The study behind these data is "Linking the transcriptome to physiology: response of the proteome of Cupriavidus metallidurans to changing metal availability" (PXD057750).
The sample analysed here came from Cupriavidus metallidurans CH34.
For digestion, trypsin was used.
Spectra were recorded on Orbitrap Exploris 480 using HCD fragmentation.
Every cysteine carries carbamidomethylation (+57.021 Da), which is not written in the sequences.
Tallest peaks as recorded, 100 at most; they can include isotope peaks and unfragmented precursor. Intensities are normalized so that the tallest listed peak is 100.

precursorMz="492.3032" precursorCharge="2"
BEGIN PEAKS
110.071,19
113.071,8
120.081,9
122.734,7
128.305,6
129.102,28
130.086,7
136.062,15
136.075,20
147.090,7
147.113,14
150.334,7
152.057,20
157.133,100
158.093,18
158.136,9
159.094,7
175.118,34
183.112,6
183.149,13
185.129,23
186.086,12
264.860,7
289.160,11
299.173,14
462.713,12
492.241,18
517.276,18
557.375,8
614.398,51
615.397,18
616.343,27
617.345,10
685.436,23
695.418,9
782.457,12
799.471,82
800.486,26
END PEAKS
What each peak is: 175.118: y1 +R; 557.375: y5; 614.398: y6 +G; 685.436: y7 +A; 799.471: y8 +N; 185.129: b2 +AI; 299.173: b3 +N; 158.093: y1-NH3; 782.457: y8-NH3; 157.133: a2; 186.086: NA internal; 158.136: a2 13C; 615.397: y6 13C
Candidate sequences: {"AINAGGIIVR": 0.99}
Modifications: none
Explained intensity: 55%
Bond coverage: 5 of 9
Source protein: Large ribosomal subunit protein bL27 (rpmA, Q1LIP9)
Observed mass: 982.592 Da
Peptide ends: one end was not made by the enzyme